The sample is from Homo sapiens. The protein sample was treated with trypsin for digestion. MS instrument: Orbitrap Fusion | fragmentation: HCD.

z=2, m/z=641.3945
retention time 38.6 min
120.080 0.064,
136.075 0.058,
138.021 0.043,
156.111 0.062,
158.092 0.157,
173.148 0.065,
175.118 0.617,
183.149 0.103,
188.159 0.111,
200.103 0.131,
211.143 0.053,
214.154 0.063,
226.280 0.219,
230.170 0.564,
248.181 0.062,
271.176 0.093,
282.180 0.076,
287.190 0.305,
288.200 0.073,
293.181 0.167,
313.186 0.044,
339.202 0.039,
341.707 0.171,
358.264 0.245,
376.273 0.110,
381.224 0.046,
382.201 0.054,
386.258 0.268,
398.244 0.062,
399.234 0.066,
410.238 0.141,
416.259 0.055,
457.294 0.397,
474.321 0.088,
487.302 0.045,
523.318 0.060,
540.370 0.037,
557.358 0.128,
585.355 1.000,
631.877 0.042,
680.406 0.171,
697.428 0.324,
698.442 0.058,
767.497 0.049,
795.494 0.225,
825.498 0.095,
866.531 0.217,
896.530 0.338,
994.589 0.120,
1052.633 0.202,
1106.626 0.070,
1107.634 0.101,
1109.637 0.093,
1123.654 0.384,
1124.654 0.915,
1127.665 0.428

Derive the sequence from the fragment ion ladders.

Converting the precursor at m/z 641.3945 (2+) to neutral mass gives 1280.774 Da.

y ions in order from the C-terminus, measured from water plus a proton (19.018):
y1 175.118: +156.100 = R
y2 288.200: +113.082 = L/I
y3 416.259: +128.059 = Q
y4 487.302: +71.043 = A
y6 697.428: +210.126 = maybe L/I + P; order not shown
y7 825.498: +128.070 = Q
y8 896.530: +71.032 = A
From the last y ion up to MH+: 385.25 = maybe R, or G + V, after taking off the terminal +229.16; order not shown

b ions, from the N-terminus, starting at a proton (1.007):
b1 287.190: +286.183 = G with the terminal +229.16
b2 386.258: +99.068 = V
b3 457.294: +71.036 = A
b4 585.355: +128.061 = Q
b6 795.494: +210.139 = maybe L/I + P; order not shown
b7 866.531: +71.037 = A
b8 994.589: +128.058 = Q
(MH+ - H2O) less the final b ion: 269.18 = maybe L/I + R; order not shown

Sequence with mass gaps: (+229.16)-GVAQ[gap 210.139]AQLR. Each L may be isoleucine.

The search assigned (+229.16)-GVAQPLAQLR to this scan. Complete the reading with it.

PL weighs 210.137, for the gap of 210.139.
Total: 1280.777 Da calculated, 1280.774 Da from the precursor.

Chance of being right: 0.99
Annotated peaks: 158.092 -> y1-NH3; 175.118 -> y1; 183.149 -> internal-PL-CO; 200.103 -> internal-AQ; 211.143 -> internal-PL; 230.170 -> intact tag; 271.176 -> y2-NH3; 282.180 -> internal-PLA; 287.190 -> b1; 288.200 -> y2; 313.186 -> internal-LAQ; 339.202 -> internal-QPL; 358.264 -> a2; 386.258 -> b2; 399.234 -> y3-NH3; 410.238 -> internal-AQPL; 416.259 -> y3; 457.294 -> b3; 487.302 -> y4; 557.358 -> a4; 585.355 -> b4; 680.406 -> y6-NH3; 697.428 -> y6; 767.497 -> a6; 795.494 -> b6; 825.498 -> y7; 866.531 -> b7; 896.530 -> y8; 994.589 -> b8